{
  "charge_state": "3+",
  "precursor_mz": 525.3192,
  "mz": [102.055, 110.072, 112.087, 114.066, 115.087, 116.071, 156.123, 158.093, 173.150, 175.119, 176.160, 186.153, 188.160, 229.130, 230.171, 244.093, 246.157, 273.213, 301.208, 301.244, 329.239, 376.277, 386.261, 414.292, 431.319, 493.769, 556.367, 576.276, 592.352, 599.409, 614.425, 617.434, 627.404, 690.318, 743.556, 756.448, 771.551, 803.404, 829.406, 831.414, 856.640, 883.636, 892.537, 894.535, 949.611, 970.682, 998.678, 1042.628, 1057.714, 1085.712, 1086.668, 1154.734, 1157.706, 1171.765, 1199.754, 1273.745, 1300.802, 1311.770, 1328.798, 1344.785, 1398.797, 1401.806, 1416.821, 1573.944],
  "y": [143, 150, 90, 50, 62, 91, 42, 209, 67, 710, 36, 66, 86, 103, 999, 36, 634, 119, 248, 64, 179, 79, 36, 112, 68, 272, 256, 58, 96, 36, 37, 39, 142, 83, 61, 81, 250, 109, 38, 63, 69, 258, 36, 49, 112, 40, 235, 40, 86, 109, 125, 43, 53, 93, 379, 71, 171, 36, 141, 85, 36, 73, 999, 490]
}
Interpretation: (+229.16)-ALK(+229.16)LNSNEAR
How sure: confident, 99%
Monoisotopic mass: 1572.9353 Da
Protein match: DNA-dependent protein kinase catalytic subunit (PRKDC, P78527)
Fragment ions:
* 102.055 = immonium E
* 112.087 = immonium R-NH3
* 158.093 = y1-NH3
* 175.119 = y1
* 229.130 = y2-NH3
* 230.171 = cleaved tag
* 246.157 = y2
* 273.213 = a1
* 301.208 = b1
* 414.292 = b2
* 576.276 = y5
* 690.318 = y6
* 743.556 = a3
* 771.551 = b3
* 803.404 = y7
* 970.682 = a5
* 998.678 = b5
* 1057.714 = a6
* 1085.712 = b6
* 1171.765 = a7
* 1199.754 = b7
* 1273.745 = y9
* 1300.802 = a8
* 1311.770 = b8-NH3
* 1328.798 = b8
* 1573.944 = prec

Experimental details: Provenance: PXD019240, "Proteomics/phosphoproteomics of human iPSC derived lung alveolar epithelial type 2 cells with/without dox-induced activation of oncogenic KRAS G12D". The specimen is from Homo sapiens. Conditions of this sample: strain: iPSC line with NKX2-1 GFP and SFTPC tdTomato reporters; material: iPSC-derived alveolar epithelial type 2 cells; genotype: doxycycline-inducible KRAS G12D in AAVS1; extract: whole proteome; tmt mix: doxycycline vs vehicle. Proteolysis was carried out with trypsin. MS/MS acquired on Q Exactive HF-X. Fragment m/z values are singly charged equivalents where a charge could be assigned, and as recorded otherwise.